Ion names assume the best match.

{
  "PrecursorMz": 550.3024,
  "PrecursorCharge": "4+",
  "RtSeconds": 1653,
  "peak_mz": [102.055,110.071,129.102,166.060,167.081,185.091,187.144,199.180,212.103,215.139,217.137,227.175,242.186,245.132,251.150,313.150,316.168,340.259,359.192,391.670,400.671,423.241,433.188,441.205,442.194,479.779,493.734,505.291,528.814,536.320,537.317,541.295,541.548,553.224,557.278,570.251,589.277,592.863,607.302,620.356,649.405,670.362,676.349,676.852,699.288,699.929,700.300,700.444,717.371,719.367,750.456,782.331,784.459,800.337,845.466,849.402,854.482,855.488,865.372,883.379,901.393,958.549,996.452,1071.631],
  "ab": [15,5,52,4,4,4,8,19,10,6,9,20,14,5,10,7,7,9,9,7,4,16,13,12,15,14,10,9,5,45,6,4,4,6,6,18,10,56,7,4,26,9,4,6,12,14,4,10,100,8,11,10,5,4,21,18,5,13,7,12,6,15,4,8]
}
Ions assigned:
102.055 → imm. E
129.102 → y1-H2O
187.144 → int TL-CO
199.180 → int LI-CO
212.103 → b2
215.139 → int TL
227.175 → int LI
242.186 → int LK
313.150 → b3
340.259 → int LIL
359.192 → y6^2+
423.241 → y7^2+
441.205 → b4
479.779 → y8^2+
505.291 → y4
536.320 → y9^2+
553.224 → b5-NH3
570.251 → b5
592.863 → y10^2+
649.405 → y11^2+
699.288 → b6
699.929 → y12^2+
717.371 → y6
750.456 → y13^2+
782.331 → b7-H2O
800.337 → b7
845.466 → y7
883.379 → b8-H2O
901.393 → b8
958.549 → y8
1071.631 → y9
Potential peptides:
  PNTQEETTLILLKPDCVRK (99%)
Modified residues: none; Chemical formula: C95H164N26O31S; Precursor error: +1.3 ppm; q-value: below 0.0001; Source protein: nucleoside-diphosphate kinase (Amuc_1580, B2ULL3); Neutral mass: 2197.180 Da; Order not shown by the fragments: P1-N2, P14-D15, C16-K19

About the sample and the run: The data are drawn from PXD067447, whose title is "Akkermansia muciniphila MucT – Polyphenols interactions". Organism(s): Akkermansia muciniphila ATCC BAA-835. Conditions of this sample: strain: MucT (ATCC BAA-835); material: cells; medium: basal medium; treatment: vehicle control; time: 21 h. The proteins underwent trypsin digestion. Recorded with HCD fragmentation (instrument: Orbitrap Exploris 480).